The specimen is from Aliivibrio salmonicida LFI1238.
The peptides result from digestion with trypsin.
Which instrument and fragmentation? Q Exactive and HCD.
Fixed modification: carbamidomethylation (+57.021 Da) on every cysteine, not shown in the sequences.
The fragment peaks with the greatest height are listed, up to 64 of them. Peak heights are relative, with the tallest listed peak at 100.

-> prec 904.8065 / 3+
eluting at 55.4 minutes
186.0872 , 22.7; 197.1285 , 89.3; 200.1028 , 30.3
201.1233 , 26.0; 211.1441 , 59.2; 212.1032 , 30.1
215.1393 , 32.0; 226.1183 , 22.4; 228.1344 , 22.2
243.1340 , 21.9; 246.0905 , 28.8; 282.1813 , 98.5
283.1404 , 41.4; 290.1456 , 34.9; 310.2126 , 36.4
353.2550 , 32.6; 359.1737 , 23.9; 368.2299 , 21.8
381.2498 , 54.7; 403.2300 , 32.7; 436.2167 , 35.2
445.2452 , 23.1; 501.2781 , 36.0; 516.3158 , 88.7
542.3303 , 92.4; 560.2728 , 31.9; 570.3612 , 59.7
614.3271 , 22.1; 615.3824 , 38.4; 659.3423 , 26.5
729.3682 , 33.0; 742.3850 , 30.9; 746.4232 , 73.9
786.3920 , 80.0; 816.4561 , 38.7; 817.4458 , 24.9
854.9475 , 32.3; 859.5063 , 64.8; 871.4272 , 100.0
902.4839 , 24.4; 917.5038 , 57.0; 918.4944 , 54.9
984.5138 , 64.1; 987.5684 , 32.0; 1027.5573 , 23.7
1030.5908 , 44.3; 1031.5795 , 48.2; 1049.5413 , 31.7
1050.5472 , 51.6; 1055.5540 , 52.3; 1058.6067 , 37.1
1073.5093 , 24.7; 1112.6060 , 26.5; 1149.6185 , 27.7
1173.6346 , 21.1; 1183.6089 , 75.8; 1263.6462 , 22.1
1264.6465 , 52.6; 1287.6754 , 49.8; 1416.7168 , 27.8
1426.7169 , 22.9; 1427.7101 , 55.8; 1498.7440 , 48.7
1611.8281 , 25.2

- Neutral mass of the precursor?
  The expression (m/z − 1.00728) × 3 evaluates to 2711.398 Da.

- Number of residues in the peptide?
  It has 23 residues.

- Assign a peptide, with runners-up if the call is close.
  RLTNEQELAQLENDAQLMVLLDR, probability 0.99

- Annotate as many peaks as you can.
  b7 = 871.4272, y4 = 516.3158, b10 = 1183.6089, y6 = 746.4232, y7 = 859.5063, b8 = 984.5138, b9 = 1055.5540, y11 = 1287.6754, y5 = 615.3824, y9 = 1058.6067, b7²⁺ = 436.2167, y2 = 290.1456, y3 = 403.2300, y8 = 987.5684, b6 = 742.3850, y12 = 1416.7168, a9 = 1027.5573, b5 = 614.3271, y10 = 1173.6346

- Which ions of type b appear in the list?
  b5, b6, b7, b8, b9 and b10.

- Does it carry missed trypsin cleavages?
  After R1; 1 in total.

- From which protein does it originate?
  Der GTPase-activating protein YihI (yihI, B6EPL2), residues 89 to 111.